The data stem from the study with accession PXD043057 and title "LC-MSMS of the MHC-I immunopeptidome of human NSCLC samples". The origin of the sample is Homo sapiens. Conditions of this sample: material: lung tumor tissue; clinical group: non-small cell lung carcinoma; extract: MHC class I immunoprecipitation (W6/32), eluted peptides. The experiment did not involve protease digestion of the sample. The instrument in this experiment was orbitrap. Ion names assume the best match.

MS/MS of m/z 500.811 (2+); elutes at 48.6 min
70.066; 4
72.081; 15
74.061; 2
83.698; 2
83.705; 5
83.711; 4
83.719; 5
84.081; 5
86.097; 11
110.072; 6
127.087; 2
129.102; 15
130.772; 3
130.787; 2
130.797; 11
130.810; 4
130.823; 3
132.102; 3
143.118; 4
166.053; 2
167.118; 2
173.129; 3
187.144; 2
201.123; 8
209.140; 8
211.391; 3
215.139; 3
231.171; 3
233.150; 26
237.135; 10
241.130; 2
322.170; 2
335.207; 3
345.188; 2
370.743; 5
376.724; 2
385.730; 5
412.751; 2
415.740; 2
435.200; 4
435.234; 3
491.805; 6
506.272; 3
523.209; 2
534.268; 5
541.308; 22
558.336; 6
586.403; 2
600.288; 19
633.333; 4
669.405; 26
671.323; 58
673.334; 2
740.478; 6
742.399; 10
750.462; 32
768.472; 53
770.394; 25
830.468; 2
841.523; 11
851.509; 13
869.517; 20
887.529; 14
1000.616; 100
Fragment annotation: 132.102 = y1 | 233.150 = y2 | 345.188 = b3 | 541.308 = b5 | 669.405 = b6 | 335.207 = b6(2+) | 768.472 = b7 | 869.517 = b8 | 215.139 = y2-H2O | 241.130 = b2-NH3 | 750.462 = b7-H2O | 851.509 = b8-H2O | 74.061 = a1 | 740.478 = a7 | 841.523 = a8 | 491.805 = prec-H2O(2+) | 1000.616 = prec | 70.066 = imm(P) | 72.081 = imm(V) | 84.081 = imm(K-NH3) | 86.097 = imm(L/I)
Likeliest peptide: TRSPVKVTL - 0.99
Mods: none
Chemical formula: C44H81N13O13
Matched intensity: 56%
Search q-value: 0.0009
Source protein: Dynamin-like GTPase OPA1, mitochondrial (OPA1, O60313)
Location: 323-331
Species: Homo sapiens
Neutral mass: 999.607 Da